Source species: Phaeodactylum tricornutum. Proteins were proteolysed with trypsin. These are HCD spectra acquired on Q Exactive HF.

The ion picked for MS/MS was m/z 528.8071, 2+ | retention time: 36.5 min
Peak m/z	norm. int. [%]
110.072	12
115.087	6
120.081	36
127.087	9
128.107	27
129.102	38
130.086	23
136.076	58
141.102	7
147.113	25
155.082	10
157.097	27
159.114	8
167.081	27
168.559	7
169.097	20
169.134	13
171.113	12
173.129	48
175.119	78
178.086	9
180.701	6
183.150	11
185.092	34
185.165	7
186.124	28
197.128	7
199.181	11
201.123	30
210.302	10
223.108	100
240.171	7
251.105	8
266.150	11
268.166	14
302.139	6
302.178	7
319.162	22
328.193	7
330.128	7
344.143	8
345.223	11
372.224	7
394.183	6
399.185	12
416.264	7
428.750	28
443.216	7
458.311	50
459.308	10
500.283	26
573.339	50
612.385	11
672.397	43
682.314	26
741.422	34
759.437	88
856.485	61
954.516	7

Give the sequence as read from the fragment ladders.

Precursor at m/z 528.8071 and 2+, hence neutral mass 1055.600 Da.

y series, reading in from the C-terminus, initial value water plus a proton (19.018):
y1 175.119: +156.101 = R
y3 345.223: +170.104 = maybe A + V, or G + L/I; order not shown
y4 458.311: +113.088 = L/I
y5 573.339: +115.028 = D
y6 672.397: +99.058 = V
y7 759.437: +87.040 = S
y8 856.485: +97.048 = P
Whole peptide (MH+) minus the last y ion: 200.12 = maybe L/I + S, or T + V; order not shown

The steps fix [200.12]PSVDL[170.104]R, where a mass stands for residues that they leave open. Read L as L or I.

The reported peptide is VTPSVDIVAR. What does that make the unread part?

200.12: VT, 200.116 by calculation
170.104: VA, 170.106 by calculation
Whole peptide: calculated 1055.598 Da, measured 1055.600.

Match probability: 99%
Matched peaks:
173.129: a2+
175.119: y1+
201.123: b2+
328.193: y3-NH3+
345.223: y3+
399.185: internal-PSVD
428.750: y8++
458.311: y4+
573.339: y5+
672.397: y6+
741.422: y7-H2O+
759.437: y7+
856.485: y8+